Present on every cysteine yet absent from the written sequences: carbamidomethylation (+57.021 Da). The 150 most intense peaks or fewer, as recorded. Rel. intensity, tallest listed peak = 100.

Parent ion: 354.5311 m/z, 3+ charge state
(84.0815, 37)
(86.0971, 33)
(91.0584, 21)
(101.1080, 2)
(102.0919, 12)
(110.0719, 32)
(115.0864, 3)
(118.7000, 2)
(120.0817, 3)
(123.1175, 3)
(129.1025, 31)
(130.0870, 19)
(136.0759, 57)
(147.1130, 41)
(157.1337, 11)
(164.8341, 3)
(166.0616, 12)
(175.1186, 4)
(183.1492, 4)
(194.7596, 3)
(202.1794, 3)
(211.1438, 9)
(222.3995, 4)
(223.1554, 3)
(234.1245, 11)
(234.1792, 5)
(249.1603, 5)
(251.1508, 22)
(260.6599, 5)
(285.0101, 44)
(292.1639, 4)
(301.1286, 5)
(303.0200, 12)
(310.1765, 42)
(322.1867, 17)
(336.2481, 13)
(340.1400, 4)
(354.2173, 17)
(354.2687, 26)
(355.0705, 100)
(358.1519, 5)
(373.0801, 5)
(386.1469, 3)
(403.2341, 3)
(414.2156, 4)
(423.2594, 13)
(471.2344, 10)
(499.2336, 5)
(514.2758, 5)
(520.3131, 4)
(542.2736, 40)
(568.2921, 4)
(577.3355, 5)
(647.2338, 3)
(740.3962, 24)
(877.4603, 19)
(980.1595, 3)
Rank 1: ALHYGPLYK (confidence 99%)
Modified residues: none | Mass error: +0.9 ppm | Share of listed intensity explained: 61% | Bonds covered: 7 of 8 | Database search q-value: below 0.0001 | From protein: Fatty acid hydroxylase domain-containing protein (BJF96_g210, A0A2J8CGU6) | Location: 162-170 | Protein's organism: Verticillium dahliae | Measured neutral mass: 1060.571 Da
Fragment assignments:
m/z 84.0815: immonium K-NH3
m/z 86.0971: immonium L/I
m/z 101.1080: immonium K
m/z 110.0719: immonium H
m/z 129.1025: y1-H2O+
m/z 130.0870: y1-NH3+
m/z 136.0759: immonium Y
m/z 147.1130: y1+
m/z 157.1337: a2+
m/z 183.1492: internal PL-CO
m/z 211.1438: internal PL
m/z 223.1554: internal LH-CO
m/z 234.1245: b4-H2O++
m/z 251.1508: internal LH
m/z 260.6599: y4++
m/z 292.1639: y2-H2O+
m/z 301.1286: internal HY
m/z 310.1765: y2+
m/z 322.1867: b3+
m/z 358.1519: internal HYG
m/z 414.2156: internal LHY
m/z 423.2594: y3+
m/z 471.2344: internal LHYG
m/z 514.2758: a5+
m/z 520.3131: y4+
m/z 542.2736: b5+
m/z 577.3355: y5+
m/z 740.3962: y6+
m/z 877.4603: y7+

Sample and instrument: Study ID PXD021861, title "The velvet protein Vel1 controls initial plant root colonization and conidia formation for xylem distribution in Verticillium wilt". Taxon: Verticillium dahliae JR2. Experimental condition: strain: JR2; material: mycelium; medium: potato dextrose medium; time: 72 h growth; extract: GFP-Trap affinity pull-down. Protease for the digest: trypsin. The mass spectrometer was Q Exactive HF. Processing: isotope clusters collapsed and converted to charge 1; other peaks left as measured.